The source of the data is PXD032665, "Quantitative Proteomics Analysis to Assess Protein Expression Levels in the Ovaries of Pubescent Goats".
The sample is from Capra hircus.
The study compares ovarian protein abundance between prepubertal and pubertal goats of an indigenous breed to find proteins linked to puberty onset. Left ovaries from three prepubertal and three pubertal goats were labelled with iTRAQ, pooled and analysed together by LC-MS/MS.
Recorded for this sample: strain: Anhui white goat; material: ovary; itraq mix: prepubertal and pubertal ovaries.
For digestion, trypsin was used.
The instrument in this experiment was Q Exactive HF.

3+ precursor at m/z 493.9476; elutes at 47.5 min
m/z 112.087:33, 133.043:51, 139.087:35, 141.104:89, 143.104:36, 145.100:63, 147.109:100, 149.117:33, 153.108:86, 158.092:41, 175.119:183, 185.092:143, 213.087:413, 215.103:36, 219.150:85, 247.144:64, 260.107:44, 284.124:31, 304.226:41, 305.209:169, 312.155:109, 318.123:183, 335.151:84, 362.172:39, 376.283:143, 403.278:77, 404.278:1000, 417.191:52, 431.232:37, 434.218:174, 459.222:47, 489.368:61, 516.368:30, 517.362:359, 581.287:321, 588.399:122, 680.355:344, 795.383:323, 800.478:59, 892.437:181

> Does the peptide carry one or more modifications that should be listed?
Yes, the peptide has an iTRAQ 8-plex tag on the N-terminus and carbamidomethylation on C9.

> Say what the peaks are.
175.12 y1+, 335.15 y2+, 434.22 y3+, 581.29 y4+, 680.36 y5+, 795.38 y6+, 892.44 y7+, 404.28 b1+, 517.36 b2+, 588.40 b3+, 800.48 b5+, 158.09 y1-NH3+, 318.12 y2-NH3+, 417.19 y3-NH3+, 376.28 a1+, 489.37 a2+, 185.09 internal PD-CO, 213.09 internal PD, 215.10 internal DV, 219.15 internal VF-CO, 247.14 internal VF, 260.11 internal VC(+57.02), 284.12 internal APD, 312.16 internal PDV, 362.17 internal DVF, 459.22 internal PDVF, 112.09 imm R-NH3, 133.04 imm C(cam)

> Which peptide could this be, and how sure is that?
(+304.21)-VIAPDVFVC(+57.02)R
Match probability: 99%

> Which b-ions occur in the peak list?
b1, b2, b3 and b5.